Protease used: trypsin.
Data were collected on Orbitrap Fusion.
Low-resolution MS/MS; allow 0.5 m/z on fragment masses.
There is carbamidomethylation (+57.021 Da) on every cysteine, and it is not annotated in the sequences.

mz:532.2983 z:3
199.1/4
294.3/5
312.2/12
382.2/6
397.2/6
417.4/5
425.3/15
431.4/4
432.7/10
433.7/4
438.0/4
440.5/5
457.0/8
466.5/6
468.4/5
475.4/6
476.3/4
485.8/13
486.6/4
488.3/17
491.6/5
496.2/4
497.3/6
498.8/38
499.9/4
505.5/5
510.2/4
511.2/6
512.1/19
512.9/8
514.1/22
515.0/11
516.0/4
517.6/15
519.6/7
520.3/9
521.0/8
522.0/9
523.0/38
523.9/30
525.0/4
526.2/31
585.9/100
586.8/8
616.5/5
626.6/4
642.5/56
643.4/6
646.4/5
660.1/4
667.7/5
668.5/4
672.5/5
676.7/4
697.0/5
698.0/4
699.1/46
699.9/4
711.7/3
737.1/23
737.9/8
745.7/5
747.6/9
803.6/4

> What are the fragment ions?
{"585.9": "y11^2", "642.5": "y12^2", "699.1": "y13^2", "498.8": "y14^3", "526.2": "p-H2O^3", "488.3": "y4", "425.3": "b4", "485.8": "y9^2", "312.2": "b3", "747.6": "y14^2", "520.3": "b5-H2O or y10-H2O^2", "646.4": "b13^2", "616.5": "y5", "199.1": "b2"}

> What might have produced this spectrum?
TPLIISGPAEKPSER (confidence 99%)

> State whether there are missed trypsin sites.
Zero missed sites.